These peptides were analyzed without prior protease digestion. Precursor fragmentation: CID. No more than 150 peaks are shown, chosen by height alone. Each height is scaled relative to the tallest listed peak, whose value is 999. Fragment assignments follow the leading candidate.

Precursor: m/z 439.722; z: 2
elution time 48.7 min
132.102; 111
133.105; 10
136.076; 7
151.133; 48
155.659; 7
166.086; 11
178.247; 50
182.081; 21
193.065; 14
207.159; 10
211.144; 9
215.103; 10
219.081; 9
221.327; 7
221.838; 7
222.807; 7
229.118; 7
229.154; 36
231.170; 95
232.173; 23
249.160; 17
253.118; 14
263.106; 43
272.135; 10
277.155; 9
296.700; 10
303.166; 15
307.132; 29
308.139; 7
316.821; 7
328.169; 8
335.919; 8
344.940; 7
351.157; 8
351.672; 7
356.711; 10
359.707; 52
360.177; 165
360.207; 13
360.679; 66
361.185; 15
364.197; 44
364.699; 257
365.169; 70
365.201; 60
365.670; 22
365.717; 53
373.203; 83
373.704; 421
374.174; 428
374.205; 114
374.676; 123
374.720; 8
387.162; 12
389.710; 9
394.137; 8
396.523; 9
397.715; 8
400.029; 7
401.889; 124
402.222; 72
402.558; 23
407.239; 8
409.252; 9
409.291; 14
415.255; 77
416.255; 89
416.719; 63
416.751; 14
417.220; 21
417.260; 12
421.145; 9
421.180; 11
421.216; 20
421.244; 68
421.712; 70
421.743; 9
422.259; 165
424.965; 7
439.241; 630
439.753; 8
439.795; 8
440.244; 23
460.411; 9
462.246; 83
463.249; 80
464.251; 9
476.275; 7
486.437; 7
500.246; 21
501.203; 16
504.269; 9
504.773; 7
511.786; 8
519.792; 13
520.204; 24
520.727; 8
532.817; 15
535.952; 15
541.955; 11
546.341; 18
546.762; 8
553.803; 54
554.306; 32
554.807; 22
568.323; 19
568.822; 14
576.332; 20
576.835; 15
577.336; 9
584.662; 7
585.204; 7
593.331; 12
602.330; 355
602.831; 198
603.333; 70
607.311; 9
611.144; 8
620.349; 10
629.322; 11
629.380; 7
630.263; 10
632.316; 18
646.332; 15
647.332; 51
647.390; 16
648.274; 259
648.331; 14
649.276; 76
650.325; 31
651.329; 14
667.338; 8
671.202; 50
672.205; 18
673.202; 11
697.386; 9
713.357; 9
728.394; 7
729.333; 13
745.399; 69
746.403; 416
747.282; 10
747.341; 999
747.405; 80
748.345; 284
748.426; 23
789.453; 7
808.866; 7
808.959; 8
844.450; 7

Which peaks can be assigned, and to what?
y1 +L: 132.102
y2 +V: 231.170
y6: 607.311
b2 +DR: 272.135
b3 +D: 387.162
b5 +GG: 501.203
b6 +F: 648.274
b7 +V: 747.341
b7++: 374.174
y7-H2O: 745.399
y7-H2O++: 373.203
b6-H2O: 630.263
b7-H2O: 729.333
b7-H2O++: 365.169
internal-GGFV: 361.185
y1 isotope: 133.105
y2 isotope: 232.173
b7-H2O++ isotope: 365.670
b7++ isotope: 374.676
b6 isotope: 649.276
b7 isotope: 748.345

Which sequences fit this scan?
DRDGGFVL, probability 98%

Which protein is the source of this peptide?
Obscurin-like protein 1 (OBSL1, O75147), residues 297 to 304.